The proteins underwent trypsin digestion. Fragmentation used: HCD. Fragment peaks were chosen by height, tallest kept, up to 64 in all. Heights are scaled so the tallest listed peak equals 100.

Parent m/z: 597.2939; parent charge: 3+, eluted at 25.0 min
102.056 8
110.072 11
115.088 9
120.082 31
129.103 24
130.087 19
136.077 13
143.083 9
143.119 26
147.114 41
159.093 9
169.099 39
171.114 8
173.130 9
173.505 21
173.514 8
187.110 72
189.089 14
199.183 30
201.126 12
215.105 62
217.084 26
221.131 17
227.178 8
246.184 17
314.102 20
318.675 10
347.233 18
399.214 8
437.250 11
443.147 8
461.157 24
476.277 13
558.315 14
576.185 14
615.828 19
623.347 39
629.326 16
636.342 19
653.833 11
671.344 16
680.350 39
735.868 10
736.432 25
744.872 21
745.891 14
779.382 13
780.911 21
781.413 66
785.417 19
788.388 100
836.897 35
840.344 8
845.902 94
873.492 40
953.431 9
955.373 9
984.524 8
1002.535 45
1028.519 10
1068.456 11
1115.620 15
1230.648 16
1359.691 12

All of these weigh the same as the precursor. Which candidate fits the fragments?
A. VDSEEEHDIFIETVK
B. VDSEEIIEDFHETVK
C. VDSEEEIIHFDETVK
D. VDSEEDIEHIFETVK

Answer: D

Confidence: high
Interpreted peaks: imm(E) 102.056; imm(H) 110.072; imm(F) 120.082; y1-18 129.103; y1-17 130.087; y1 147.114; internal TV-28 173.130; a2 187.110; internal SE-28 189.089; internal TV 201.126; b2 215.105; internal SE 217.084; y2 246.184; y3 347.233; y7^2 437.250; internal DSEE 461.157; y4 476.277; y9^2 558.315; y10^2 615.828; y5 623.347; y11-18^2 671.344; y11^2 680.350; y12-18^2 735.868; y6 736.432; y12^2 744.872; y13-18^2 779.382; y13^2 788.388; y14-18^2 836.897; y14^2 845.902; y7 873.492; y8-18 984.524; y8 1002.535; y9 1115.620; y10 1230.648; y11 1359.691